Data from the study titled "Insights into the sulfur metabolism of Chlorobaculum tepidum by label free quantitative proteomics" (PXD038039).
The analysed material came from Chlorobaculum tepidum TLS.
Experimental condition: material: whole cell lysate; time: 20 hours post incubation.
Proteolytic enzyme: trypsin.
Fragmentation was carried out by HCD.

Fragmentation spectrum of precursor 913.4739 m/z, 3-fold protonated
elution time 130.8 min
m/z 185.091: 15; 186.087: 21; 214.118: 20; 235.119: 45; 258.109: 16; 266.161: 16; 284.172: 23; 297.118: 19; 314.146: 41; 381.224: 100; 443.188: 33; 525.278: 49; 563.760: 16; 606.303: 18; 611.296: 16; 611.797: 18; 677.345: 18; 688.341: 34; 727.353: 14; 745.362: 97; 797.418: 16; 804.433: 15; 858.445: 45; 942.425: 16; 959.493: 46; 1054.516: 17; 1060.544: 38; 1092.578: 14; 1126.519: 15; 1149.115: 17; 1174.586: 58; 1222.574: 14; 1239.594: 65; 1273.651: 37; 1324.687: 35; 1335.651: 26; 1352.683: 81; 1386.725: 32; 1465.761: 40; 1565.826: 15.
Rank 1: NAQEIDDRPSLIIVNTTIGYGSPHK - high, 99%
Formula: C119H192N34O40
Explained intensity: 90%
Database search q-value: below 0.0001
Neutral mass: 2737.400 Da
Residues the ladder does not order: N1-A2, I5-R8, P9-S10, G21-S22, H24-K25
Fragment assignments:
m/z 185.091: 15 (int. PS); 186.087: 21 (b(2)); 214.118: 20 (int. VN); 235.119: 45 (int. PH); 258.109: 16 (int. QE); 266.161: 16 (y(2)-18); 284.172: 23 (y(2)); 297.118: 19 (b(3)-17); 314.146: 41 (b(3)); 381.224: 100 (y(3)); 443.188: 33 (b(4)); 525.278: 49 (y(5)); 563.760: 16 (b(10)^2); 606.303: 18 (?); 611.296: 16 (b(11)-18^2); 611.797: 18 (b(11)-18^2 13C); 677.345: 18 (?); 688.341: 34 (y(6)); 727.353: 14 (y(7)-18); 745.362: 97 (y(7)); 797.418: 16 (?); 804.433: 15 (?); 858.445: 45 (y(8)); 942.425: 16 (b(8)); 959.493: 46 (y(9)); 1054.516: 17 (?); 1060.544: 38 (y(10)); 1092.578: 14 (?); 1126.519: 15 (b(10)); 1149.115: 17 (?); 1174.586: 58 (y(11)); 1222.574: 14 (b(11)-17); 1239.594: 65 (b(11)); 1273.651: 37 (y(12)); 1324.687: 35 (a(12)); 1335.651: 26 (b(12)-17); 1352.683: 81 (b(12)); 1386.725: 32 (y(13)); 1465.761: 40 (b(13)); 1565.826: 15 (?).